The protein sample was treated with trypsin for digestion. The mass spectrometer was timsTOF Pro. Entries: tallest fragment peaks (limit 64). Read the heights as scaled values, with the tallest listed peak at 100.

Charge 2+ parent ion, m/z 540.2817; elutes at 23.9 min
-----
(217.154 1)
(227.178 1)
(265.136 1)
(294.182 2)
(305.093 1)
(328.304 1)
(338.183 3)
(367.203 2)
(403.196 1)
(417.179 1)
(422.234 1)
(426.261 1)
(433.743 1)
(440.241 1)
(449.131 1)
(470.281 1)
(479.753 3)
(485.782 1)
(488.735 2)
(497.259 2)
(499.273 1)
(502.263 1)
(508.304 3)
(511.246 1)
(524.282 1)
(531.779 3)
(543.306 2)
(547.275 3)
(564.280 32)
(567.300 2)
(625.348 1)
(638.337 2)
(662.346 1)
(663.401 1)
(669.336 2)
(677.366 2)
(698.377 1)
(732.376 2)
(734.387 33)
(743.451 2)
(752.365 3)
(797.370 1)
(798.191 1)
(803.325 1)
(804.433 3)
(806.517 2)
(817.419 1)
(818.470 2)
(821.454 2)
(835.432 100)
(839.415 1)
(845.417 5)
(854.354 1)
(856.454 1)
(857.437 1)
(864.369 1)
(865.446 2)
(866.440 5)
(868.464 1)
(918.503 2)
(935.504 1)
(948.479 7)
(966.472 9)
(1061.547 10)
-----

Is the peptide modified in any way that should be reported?
Modifications to report: none.

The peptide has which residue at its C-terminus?
R = arginine.

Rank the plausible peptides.
LMTGLPEYR
P(correct): 0.99
Alternative assignments: none found

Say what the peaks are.
835.432 [y7] | 734.387 [y6] | 564.280 [y4] | 966.472 [y8] | 338.183 [y2] | 677.366 [y5] | 403.196 [b4] | 817.419 [y7-H2O]